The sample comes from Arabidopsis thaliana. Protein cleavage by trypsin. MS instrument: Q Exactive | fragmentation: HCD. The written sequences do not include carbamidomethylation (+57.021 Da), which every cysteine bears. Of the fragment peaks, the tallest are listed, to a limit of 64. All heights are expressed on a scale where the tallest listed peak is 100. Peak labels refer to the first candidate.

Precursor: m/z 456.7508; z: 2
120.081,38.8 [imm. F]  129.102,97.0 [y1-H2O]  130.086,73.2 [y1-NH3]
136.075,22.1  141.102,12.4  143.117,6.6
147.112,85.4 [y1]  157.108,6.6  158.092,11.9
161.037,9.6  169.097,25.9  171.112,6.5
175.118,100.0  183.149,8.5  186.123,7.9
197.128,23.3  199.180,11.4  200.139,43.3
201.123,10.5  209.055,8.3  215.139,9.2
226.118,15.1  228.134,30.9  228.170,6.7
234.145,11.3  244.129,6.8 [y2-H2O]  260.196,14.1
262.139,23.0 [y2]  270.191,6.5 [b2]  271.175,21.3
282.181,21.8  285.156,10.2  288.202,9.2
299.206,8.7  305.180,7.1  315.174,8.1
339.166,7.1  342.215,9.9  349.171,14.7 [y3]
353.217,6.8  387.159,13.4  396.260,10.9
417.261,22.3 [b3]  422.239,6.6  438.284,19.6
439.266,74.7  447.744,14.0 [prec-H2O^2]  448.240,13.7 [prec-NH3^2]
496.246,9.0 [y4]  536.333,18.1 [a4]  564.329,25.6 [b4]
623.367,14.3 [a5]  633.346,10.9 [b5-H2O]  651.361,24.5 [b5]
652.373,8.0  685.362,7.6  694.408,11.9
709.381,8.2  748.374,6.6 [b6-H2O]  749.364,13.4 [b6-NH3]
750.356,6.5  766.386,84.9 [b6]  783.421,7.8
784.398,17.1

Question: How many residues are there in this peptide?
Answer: 7 amino acid residues.

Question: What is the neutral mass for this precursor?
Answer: 911.487 Da, from (m/z − 1.00728) × 2.

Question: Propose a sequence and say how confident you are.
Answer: RIFFSDK [99%]

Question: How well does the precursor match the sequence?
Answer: By calculation the m/z is 456.7505, which means an error of +0.6 ppm.

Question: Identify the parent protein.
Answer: Lipoxygenase 2, chloroplastic (LOX2, P38418), residues 195 to 201; the same sequence is also encoded elsewhere (other genes: 4).

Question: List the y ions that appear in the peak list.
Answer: y1, y2, y3 and y4.